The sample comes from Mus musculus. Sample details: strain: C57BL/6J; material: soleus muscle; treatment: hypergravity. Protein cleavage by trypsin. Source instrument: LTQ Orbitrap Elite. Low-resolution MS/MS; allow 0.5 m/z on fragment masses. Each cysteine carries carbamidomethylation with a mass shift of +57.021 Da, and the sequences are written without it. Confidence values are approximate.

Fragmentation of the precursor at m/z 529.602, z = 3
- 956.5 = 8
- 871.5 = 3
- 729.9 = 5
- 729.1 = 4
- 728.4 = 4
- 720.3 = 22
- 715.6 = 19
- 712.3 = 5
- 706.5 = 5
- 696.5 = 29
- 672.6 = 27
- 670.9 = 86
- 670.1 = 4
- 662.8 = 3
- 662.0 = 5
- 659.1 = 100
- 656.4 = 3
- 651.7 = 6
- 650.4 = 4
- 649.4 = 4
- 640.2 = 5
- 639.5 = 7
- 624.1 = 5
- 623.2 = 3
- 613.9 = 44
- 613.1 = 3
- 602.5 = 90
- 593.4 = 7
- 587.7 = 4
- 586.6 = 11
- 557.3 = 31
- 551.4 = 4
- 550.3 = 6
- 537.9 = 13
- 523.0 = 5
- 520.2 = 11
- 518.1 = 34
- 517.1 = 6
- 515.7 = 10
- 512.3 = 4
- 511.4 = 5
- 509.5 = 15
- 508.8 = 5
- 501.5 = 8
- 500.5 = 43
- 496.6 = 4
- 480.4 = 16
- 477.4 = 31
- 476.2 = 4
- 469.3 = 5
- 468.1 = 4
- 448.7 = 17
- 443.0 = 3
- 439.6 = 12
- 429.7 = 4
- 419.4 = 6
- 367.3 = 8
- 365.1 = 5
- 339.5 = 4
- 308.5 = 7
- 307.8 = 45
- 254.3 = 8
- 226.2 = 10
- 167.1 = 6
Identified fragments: 307.8 is y(4)++; 367.3 is b(3)-NH3+; 439.6 is y(10)+++ or b(10)+++; 477.4 is y(11)+++; 480.4 is y(7)++; 537.9 is y(8)++; 602.5 is y(9)++; 659.1 is y(10)++; 715.6 is y(11)++; 956.5 is b(8)-NH3+
Peptide call: R[Deamidated]LIEDTEDWRPR [90%]
Modifications: citrullination on R1 | Molecular formula: C68H107N21O23 | Calculated mass: 1585.7849 Da | Intensity explained: 37% | Organism: Mus musculus | Residues the ladder does not order: T6-D8, W9-R12